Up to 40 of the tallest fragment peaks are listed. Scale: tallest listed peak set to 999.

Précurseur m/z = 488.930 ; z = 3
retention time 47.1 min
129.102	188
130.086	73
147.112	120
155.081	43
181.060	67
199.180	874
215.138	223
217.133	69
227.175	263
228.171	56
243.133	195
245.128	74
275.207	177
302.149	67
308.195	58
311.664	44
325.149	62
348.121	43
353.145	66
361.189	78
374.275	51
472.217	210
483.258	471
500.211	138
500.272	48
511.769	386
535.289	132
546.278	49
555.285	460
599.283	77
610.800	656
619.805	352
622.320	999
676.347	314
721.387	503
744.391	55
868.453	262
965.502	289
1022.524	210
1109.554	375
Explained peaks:
- y1, 147.112
- y2, 275.207
- y3, 374.275
- y4, 535.289
- y5, 622.320
- y5^2, 311.664
- y6, 721.387
- y7, 868.453
- y8, 965.502
- y8^2, 483.258
- y9, 1022.524
- y9^2, 511.769
- y10, 1109.554
- y10^2, 555.285
- y11^2, 619.805
- y12^2, 676.347
- b2, 227.175
- b5, 500.272
- b7, 744.391
- y1-H2O, 129.102
- y1-NH3, 130.086
- y10-H2O^2, 546.278
- y11-H2O^2, 610.800
- a2, 199.180
- internal GP, 155.081
- internal LE-CO, 215.138
- internal PF-CO, 217.133
- internal VK, 228.171
- internal LE, 243.133
- internal PF, 245.128
- internal GPF, 302.149
- internal VSC(cm), 348.121
Best hit: ILESGPFVSC(cm)VKK
Assignment confidence: 99%
PTMs: carboxymethylation on C10
Elemental formula: C66H109N15O20S
Calculated monoisotopic mass: 1463.7694 Da
Bonds covered: 12 of 12
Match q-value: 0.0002
Protein: Serotransferrin (TF, Q29443)
Location: 48-60
Taxon: Bos taurus
Neutral mass: 1463.768 Da
Order not shown by the fragments: none

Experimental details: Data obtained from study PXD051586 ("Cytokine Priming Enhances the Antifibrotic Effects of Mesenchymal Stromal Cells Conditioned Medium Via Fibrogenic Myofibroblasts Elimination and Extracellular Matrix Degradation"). Derived from Homo sapiens. Conditioned medium concentrated on 3 kDa filters, protein quantified by Bradford, trypsin digestion; label-free LC-MS/MS on Ultimate 3000 HPLC with Orbitrap Fusion; Mascot search against human SwissProt. Recorded for this sample: strain: adipose-derived mesenchymal stromal cells; material: conditioned medium; treatment: none (resting); extract: proteins retained on 3 kDa filter. Proteolysis was carried out with trypsin. Which instrument? Orbitrap Fusion.